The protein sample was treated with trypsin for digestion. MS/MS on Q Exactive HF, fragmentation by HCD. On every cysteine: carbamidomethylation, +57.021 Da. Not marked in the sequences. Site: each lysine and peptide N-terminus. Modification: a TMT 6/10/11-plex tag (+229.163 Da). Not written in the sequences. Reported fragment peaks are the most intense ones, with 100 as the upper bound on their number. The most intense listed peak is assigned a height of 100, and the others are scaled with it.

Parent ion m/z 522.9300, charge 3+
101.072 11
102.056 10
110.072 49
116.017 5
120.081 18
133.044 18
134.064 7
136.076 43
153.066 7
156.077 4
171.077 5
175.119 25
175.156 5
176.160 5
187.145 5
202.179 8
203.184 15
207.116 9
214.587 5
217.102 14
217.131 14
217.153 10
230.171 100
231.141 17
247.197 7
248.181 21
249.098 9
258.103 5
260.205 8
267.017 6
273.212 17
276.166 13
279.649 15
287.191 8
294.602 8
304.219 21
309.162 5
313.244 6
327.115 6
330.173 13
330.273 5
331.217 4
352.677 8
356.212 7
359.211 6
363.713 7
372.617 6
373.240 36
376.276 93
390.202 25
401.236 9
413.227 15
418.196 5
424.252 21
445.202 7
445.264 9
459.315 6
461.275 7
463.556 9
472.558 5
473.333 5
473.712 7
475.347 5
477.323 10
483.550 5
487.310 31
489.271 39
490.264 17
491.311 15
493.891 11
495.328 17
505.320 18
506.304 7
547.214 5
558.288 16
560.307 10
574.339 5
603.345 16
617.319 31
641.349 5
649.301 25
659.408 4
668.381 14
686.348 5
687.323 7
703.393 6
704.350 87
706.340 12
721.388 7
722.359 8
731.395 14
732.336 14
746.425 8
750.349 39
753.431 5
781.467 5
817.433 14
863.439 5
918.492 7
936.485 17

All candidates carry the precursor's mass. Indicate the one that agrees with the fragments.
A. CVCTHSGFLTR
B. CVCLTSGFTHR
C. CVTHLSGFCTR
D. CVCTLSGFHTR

D: CVCTLSGFHTR. b and y ions matched: 8 for A, 12 for B, 4 for C and 14 for D.

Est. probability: 99%
Fragment ions: 110.072: immonium H | 120.081: immonium F | 133.044: immonium C(cam) | 175.119: y1 | 207.116: y3++ | 230.171: tag ion | 276.166: y2 | 309.162: y5++ | 352.677: y6++ | 390.202: b1 | 413.227: y3 | 461.275: a2 | 489.271: b2 | 617.319: y5 | 649.301: b3 | 687.323: y6-NH3 | 704.350: y6 | 722.359: a4 | 732.336: b4-H2O | 750.349: b4 | 817.433: y7 | 863.439: b5